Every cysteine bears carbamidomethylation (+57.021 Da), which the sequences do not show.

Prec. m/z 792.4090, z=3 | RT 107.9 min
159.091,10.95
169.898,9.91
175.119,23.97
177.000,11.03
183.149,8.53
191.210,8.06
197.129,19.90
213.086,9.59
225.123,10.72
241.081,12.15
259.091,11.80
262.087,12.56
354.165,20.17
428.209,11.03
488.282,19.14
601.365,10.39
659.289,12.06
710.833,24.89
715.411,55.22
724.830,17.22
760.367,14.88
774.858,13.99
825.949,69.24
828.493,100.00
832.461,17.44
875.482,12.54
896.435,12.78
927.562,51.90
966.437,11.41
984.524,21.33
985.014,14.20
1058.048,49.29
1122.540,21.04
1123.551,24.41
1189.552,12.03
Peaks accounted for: 175.119: y1 | 197.129: a2 | 225.123: b2 | 241.081: internal-EE-H2O | 259.091: internal-EE | 354.165: b3 | 488.282: y4 | 601.365: y5 | 659.289: b11-H2O++ | 715.411: y6 | 724.830: b12++ | 828.493: y7 | 832.461: y14++ | 927.562: y8
First choice: [Gln->pyro-Glu]-QLEETQHDKDQLVLNIEALR
How sure: 0.90
PTMs: cyclisation to pyroglutamate on the N-terminus; Chemical formula: C102H167N29O36; Monoisotopic mass: 2374.2129 Da; Precursor mass error: -3.2 ppm; Matched intensity: 50%; Bonds covered: 9 of 19; Protein: Liprin-alpha-1 (PPFIA1, Q13136); Taxon: Homo sapiens; Measured neutral mass: 2374.205 Da; Order taken from the database: Q1-L2, E4-Q6, H7-L12, E17-L19

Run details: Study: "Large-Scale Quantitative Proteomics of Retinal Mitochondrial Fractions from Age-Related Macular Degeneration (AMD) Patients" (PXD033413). The sample material stems from Homo sapiens. Sample conditions: material: retinal pigment epithelium, organelle-enriched fraction; clinical group: no AMD (Minnesota Grading System stage 1). The peptides come from proteins digested with trypsin. MS/MS acquired on Orbitrap Fusion Lumos.